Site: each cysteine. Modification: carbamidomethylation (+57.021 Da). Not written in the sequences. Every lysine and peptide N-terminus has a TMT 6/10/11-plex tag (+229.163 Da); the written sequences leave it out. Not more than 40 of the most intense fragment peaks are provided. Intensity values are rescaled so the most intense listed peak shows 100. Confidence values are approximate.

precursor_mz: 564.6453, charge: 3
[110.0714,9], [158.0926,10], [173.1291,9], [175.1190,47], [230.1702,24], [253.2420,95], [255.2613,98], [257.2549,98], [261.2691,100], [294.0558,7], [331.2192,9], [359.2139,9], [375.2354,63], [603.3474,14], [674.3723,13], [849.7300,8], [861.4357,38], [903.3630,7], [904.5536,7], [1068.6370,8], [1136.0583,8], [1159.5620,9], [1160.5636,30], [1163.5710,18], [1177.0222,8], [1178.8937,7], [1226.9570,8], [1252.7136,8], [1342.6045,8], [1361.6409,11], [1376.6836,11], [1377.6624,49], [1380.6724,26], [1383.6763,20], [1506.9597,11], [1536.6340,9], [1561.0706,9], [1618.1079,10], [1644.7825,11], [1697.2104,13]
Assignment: EKDEEIDSIR, probability 99%
Modified residues: only the fixed ones
Formula: C66[13C]8H124N16[15N]2O26
Calculated monoisotopic mass: 1690.9143 Da
Error: -0.1 ppm
Share of listed intensity explained: 22%
Bonds covered: 5 of 9
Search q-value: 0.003
Precursor neutral mass: 1690.914 Da
Matched peaks: 175.1190 -> y1; 375.2354 -> y3; 603.3474 -> y5; 861.4357 -> y7; 359.2139 -> b1; 158.0926 -> y1-NH3; 331.2192 -> a1; 230.1702 -> cleaved tag

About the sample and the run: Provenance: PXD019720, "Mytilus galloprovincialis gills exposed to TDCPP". The sample comes from Mytilus galloprovincialis. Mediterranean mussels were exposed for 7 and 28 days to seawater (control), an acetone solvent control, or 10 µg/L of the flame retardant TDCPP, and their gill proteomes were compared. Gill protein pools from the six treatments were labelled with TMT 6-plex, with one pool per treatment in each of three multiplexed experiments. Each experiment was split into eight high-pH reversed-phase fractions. Recorded for this sample: run type: fraction series; material: gills; mixed conditions: control, solvent control (acetone) and TDCPP 10 µg/L at 7 and 28 days; extract: high pH reversed-phase peptide fraction; fraction: fraction 1. Enzymatic digestion was performed using trypsin. Instrument | LTQ Orbitrap Elite.